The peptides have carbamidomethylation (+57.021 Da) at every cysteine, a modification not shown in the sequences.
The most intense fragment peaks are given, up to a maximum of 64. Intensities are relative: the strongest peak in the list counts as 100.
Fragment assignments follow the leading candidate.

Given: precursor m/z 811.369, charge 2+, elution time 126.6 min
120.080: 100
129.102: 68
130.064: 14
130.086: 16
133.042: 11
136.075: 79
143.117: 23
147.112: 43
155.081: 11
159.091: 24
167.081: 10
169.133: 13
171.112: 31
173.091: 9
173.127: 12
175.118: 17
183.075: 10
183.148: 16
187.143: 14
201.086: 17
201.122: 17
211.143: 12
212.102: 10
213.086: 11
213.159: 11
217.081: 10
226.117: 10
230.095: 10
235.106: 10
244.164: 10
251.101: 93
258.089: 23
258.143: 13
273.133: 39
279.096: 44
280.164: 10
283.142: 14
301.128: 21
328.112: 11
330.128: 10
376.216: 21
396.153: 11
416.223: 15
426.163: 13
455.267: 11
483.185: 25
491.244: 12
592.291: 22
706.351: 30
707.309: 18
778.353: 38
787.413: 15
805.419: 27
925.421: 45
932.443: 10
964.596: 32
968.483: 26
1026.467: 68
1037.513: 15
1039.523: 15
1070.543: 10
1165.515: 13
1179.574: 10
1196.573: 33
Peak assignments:
* 120.080 = Imm-F
* 251.101 = a2
* 136.075 = Imm-Y
* 1026.467 = y9
* 129.102 = y1-H2O
* 925.421 = y8
* 279.096 = b2
* 147.112 = y1
* 778.353 = y7
* 1196.573 = y11
* 171.112 = internal-GL
* 483.185 = b4
* 143.117 = internal-GL-CO
* 592.291 = y5
* 376.216 = y3
* 130.086 = y1-NH3
* 258.143 = y2-NH3
* 426.163 = b3
* 491.244 = y4
* 217.081 = internal-DT
Candidate sequences: {"DYFGLTFADTDTQK": "secure"}
PTMs: none; Matched intensity: 55%; Bonds covered: 10 of 13; Taxon: Sparus aurata; Precursor neutral mass: 1620.723 Da; Order taken from the database: D1-Y2, A8-D9, T12-Q13

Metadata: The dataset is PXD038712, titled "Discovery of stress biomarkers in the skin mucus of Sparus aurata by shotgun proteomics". Sample organism: Sparus aurata. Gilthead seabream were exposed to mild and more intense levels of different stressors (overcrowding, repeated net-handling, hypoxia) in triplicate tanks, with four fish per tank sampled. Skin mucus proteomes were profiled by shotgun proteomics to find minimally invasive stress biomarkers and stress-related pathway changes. Experimental condition: material: skin mucus; treatment: hypoxia. The digest was prepared with trypsin. Recorded on Q Exactive.